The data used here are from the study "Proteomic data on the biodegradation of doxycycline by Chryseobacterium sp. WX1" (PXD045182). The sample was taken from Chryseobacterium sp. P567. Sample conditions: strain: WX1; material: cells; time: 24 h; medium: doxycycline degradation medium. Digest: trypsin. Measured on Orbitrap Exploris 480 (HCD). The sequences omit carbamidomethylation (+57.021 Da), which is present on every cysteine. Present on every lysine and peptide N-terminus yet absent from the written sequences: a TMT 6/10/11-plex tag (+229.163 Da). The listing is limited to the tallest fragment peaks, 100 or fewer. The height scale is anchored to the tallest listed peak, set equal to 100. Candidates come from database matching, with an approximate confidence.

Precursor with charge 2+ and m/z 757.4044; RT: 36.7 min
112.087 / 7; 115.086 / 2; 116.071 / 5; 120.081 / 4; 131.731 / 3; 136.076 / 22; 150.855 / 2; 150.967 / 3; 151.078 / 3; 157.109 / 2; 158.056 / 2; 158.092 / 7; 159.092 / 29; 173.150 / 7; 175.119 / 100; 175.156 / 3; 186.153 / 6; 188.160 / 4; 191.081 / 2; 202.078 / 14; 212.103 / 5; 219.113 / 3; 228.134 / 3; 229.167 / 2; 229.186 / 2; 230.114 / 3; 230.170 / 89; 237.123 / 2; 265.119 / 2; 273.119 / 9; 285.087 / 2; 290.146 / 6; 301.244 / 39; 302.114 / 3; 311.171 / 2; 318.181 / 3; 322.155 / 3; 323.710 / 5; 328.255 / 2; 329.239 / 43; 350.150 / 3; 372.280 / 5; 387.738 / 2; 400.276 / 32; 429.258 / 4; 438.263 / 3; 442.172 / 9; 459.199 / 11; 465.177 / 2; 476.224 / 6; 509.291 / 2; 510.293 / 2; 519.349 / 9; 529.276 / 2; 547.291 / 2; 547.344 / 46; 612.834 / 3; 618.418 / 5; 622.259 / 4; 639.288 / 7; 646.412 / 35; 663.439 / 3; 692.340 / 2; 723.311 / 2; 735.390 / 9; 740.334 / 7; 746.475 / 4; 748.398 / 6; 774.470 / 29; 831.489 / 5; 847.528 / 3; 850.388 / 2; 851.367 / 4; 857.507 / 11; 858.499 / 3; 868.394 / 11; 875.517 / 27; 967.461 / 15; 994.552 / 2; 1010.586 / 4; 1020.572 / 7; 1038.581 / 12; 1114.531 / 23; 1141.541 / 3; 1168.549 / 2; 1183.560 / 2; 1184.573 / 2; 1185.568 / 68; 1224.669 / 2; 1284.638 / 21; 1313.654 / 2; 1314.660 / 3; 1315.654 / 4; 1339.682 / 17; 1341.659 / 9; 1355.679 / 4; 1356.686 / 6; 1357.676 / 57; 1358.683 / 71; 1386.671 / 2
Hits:
1. VAFVQTYWDR, probability 99%
Elemental formula: C69[13C]4H105N16[15N]O18 | Calculated monoisotopic mass: 1512.7928 Da | Intensity explained: 73% | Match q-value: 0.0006 | Measured neutral mass: 1512.794 Da | Order not fixed by the main ion series: none
What each peak is:
R-NH3 immonium	112.087
F immonium	120.081
Y immonium	136.076
y1-H2O	157.109
y1-NH3	158.092
W immonium	159.092
y1	175.119
QT-H2O internal	212.103
AF internal	219.113
VQ internal	228.134
QT internal	230.114
intact tag	230.170
TY-CO internal	237.123
TY internal	265.119
y2-NH3	273.119
y2	290.146
a1	301.244
WD internal	302.114
AFV internal	318.181
YW-CO internal	322.155
b1	329.239
YW internal	350.150
a2	372.280
b2	400.276
y3-NH3	459.199
YWD internal	465.177
y3	476.224
a3	519.349
b3	547.344
a4	618.418
y4-NH3	622.259
y4	639.288
b4	646.412
y5-NH3	723.311
y5	740.334
a5	746.475
parent-H2O²⁺	748.398
b5	774.470
a6	847.528
y6-H2O	850.388
y6-NH3	851.367
b6-H2O	857.507
b6-NH3	858.499
y6	868.394
b6	875.517
y7	967.461
a7	1010.586
b7-H2O	1020.572
b7	1038.581
y8	1114.531
y9-NH3	1168.549
y9	1185.568
b8	1224.669
b9	1339.682